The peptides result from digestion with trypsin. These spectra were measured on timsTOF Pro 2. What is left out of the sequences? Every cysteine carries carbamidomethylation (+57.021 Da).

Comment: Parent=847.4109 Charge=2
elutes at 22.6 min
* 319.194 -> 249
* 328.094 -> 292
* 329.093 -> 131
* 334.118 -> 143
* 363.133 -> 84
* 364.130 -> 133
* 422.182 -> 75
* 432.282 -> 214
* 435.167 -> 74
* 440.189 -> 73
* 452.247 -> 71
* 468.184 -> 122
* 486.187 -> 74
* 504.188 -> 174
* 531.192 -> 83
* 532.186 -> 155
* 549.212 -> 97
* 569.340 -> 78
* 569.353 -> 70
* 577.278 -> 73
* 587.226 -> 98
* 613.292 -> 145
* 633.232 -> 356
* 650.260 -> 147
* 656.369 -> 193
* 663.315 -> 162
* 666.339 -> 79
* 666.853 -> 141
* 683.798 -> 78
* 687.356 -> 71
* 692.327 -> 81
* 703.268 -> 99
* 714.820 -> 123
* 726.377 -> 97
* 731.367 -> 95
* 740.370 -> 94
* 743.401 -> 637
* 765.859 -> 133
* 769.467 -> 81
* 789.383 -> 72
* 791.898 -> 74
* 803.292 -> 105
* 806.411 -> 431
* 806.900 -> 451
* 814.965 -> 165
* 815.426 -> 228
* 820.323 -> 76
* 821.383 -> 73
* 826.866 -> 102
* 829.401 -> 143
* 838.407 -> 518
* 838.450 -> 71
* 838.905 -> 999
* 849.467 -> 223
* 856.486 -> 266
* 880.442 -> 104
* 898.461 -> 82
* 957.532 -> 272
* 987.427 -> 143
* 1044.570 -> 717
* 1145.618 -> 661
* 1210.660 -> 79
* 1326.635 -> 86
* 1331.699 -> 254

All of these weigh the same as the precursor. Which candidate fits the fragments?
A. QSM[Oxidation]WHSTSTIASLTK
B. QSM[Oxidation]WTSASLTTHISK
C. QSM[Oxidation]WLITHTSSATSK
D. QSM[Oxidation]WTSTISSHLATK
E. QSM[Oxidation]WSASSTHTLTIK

It is D, QSM[Oxidation]WTSTISSHLATK.

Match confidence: secure
Assigned peaks: 319.194 is y3, 363.133 is b3, 432.282 is y4, 435.167 is internal M[Oxidation]WT, 531.192 is b4-H2O, 532.186 is b4-NH3, 549.212 is b4, 569.340 is y5, 633.232 is b5-NH3, 650.260 is b5, 656.369 is y6, 666.339 is y12²⁺, 714.820 is b13-H2O²⁺, 726.377 is y7-NH3, 731.367 is y13-NH3²⁺, 743.401 is y7, 765.859 is b14-NH3²⁺, 820.323 is b7-H2O, 838.407 is precursor-H2O²⁺, 838.905 is precursor-NH3²⁺, 856.486 is y8, 957.532 is y9, 1044.570 is y10, 1145.618 is y11, 1331.699 is y12